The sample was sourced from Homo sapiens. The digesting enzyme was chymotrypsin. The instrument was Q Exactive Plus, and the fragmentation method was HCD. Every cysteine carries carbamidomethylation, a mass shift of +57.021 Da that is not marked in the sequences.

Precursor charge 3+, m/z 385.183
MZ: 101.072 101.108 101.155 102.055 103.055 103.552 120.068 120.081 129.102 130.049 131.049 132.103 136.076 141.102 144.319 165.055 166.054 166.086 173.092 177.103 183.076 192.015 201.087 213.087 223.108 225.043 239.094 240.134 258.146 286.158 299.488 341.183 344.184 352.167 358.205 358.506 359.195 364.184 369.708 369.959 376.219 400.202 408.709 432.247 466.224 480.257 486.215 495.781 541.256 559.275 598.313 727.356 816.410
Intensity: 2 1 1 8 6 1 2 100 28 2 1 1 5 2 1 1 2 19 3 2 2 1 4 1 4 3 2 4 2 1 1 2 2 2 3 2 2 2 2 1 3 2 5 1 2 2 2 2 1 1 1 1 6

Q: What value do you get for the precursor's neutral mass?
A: Result 1152.527 Da; calc: (m/z − 1.00728) × 3.

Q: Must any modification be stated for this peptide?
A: The answer is no.

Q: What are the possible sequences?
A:
1. KETKEAEDGF	0.99

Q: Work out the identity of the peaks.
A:
a1: 101.108
Imm-E: 102.055
Imm-F: 120.081
y1: 166.086
internal EA-CO: 173.092
internal EA-H2O: 183.076
internal EA: 201.087
y2: 223.108
b2-H2O: 240.134
b2: 258.146
b3-H2O: 341.183
b6^2+: 344.184
b3: 359.195
b7-NH3^2+: 400.202
b7^2+: 408.709
b8^2+: 466.224
b9-NH3^2+: 486.215
b5-H2O: 598.313
b7: 816.410

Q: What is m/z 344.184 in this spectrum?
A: The peak at m/z 344.184 is b6^2+: the first 6 residues (KETKEA), charge 2+.